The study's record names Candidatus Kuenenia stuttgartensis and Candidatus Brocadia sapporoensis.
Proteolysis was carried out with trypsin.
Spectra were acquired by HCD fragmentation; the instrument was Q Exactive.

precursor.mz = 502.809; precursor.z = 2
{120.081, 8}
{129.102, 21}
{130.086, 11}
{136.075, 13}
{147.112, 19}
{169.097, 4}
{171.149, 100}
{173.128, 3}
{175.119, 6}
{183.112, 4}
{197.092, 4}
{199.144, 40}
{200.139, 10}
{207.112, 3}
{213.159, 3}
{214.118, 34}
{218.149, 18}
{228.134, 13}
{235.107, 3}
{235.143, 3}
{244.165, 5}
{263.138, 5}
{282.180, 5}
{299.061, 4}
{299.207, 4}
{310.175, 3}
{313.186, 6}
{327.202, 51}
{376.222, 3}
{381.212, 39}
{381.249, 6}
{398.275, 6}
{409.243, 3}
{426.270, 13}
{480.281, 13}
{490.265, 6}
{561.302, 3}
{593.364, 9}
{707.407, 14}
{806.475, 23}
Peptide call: VVVNLVYAK, probability 99%
Formula: C48H81N11O12 | Theoretical neutral mass: 1003.6066 Da | Bond coverage: 7 of 8 | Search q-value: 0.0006 | Source protein: ATP phosphoribosyltransferase (hisG, Q1Q1F2) | Order taken from the database: none
Peak assignments: 147.112 is y1 +K; 218.149 is y2 +A; 381.212 is y3 +Y; 480.281 is y4 +V; 593.364 is y5 +L; 707.407 is y6 +N; 806.475 is y7 +V; 199.144 is b2 +VV; 129.102 is y1-H2O; 130.086 is y1-NH3; 200.139 is y2-H2O; 171.149 is a2; 207.112 is int YA-CO; 213.159 is int LV; 214.118 is int VN; 228.134 is int NL; 235.107 is int YA; 235.143 is int VY-CO; 263.138 is int VY; 313.186 is int VVN; 327.202 is int VNL; 376.222 is int LVY; 426.270 is int VVNL; 490.265 is int NLVY; 136.075 is imm Y